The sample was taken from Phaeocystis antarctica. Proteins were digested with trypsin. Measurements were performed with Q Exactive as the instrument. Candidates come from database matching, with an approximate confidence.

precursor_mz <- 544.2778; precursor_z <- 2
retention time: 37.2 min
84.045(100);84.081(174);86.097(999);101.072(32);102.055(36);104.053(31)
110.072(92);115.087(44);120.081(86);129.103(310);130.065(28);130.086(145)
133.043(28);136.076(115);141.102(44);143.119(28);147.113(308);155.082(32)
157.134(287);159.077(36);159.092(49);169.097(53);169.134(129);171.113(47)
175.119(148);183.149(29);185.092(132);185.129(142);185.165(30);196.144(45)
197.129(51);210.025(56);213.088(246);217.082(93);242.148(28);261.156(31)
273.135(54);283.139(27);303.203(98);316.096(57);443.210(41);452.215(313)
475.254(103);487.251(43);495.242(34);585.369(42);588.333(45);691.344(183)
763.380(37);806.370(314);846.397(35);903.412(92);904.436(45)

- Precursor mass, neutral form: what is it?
  1086.541 Da = 2 × (m/z − 1.00728).

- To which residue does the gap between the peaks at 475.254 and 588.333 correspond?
  The observed gap, 113.079, agrees with the residue mass of leucine or isoleucine (L/I), 113.084.

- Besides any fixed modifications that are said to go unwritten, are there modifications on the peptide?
  Modifications to report: none.

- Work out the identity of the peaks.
  imm. K-NH3 (84.081), imm. L/I (86.097), y1-H2O (129.103), y1-NH3 (130.086), internal AP-CO (141.102), internal IG-CO (143.119), y1 (147.113), a2 (157.134), internal AP (169.097), internal IG (171.113), internal PD-CO (185.092), b2 (185.129), internal PD (213.088), y3 (303.203), internal PDC (316.096), y9-H2O^2 (443.210), y9^2 (452.215), y5 (475.254), y6 (588.333), y7 (691.344), y8 (806.370)

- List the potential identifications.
  - LAPDCIGDGVK (confidence 99%)

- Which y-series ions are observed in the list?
  y1, y3, y5, y6, y7, y8 and y9.

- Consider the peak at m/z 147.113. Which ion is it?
  m/z 147.113 is assigned as y1, that is, the last residue (K), charge 1+.

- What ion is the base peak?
  Peak m/z 86.097 -> imm. L/I: the immonium ion of leucine or isoleucine.

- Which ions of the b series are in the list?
  b2.